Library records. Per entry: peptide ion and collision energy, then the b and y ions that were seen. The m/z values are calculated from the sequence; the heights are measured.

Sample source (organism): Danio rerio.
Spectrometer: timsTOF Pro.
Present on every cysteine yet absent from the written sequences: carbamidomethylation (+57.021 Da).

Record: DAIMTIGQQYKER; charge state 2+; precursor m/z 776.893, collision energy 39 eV
m=300.1554 i=84 = b3
m=304.1616 i=62 = y2
m=431.1959 i=18 = b4
m=432.2565 i=71 = y3
m=532.2436 i=90 = b5
m=595.3198 i=18 = y4
m=645.3276 i=66 = b6
m=702.3491 i=56 = b7
m=723.3784 i=43 = y5
m=908.4584 i=100 = y7
m=958.4662 i=15 = b9
m=1021.5425 i=64 = y8
m=1122.5902 i=38 = y9
m=1253.6307 i=49 = y10

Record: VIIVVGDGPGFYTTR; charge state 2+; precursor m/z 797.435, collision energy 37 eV
m=276.1666 i=32 = y2
m=326.2438 i=68 = b3
m=377.2143 i=63 = y3
m=425.3122 i=65 = b4
m=524.3807 i=76 = b5
m=540.2776 i=37 = y4
m=687.3461 i=20 = y5
m=696.4291 i=11 = b7
m=753.4505 i=46 = b8
m=841.4203 i=57 = y7
m=898.4418 i=46 = y8
m=1013.4687 i=56 = y9
m=1070.4901 i=100 = y10
m=1169.5586 i=11 = y11
m=1268.6270 i=12 = y12

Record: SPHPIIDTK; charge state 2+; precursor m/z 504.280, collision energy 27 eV
m=248.1605 i=44 = y2
m=322.1510 i=50 = b3
m=363.1874 i=45 = y3
m=476.2715 i=55 = y4
m=589.3555 i=40 = y5
m=686.4083 i=100 = y6
m=760.3988 i=41 = b7
m=823.4672 i=10 = y7
m=861.4465 i=24 = b8

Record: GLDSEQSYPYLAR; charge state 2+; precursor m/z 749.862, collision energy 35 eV
m=246.1561 i=26 = y2
m=359.2401 i=50 = y3
m=373.1718 i=100 = b4
m=502.2144 i=28 = b5
m=522.3035 i=9 = y4
m=619.3562 i=60 = y5
m=717.3050 i=26 = b7
m=782.4196 i=24 = y6
m=869.4516 i=55 = y7
m=880.3683 i=30 = b8
m=977.4211 i=9 = b9
m=997.5101 i=34 = y8
m=1126.5527 i=47 = y9
m=1213.5848 i=36 = y10
m=1328.6117 i=30 = y11

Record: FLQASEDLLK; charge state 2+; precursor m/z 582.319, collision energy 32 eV
m=260.1969 i=75 = y2
m=373.2809 i=60 = y3
m=389.2183 i=16 = b3
m=488.3079 i=59 = y4
m=617.3505 i=58 = y5
m=704.3825 i=33 = y6
m=775.4196 i=100 = y7
m=903.4782 i=47 = y8
m=904.4411 i=68 = b8
m=1016.5623 i=31 = y9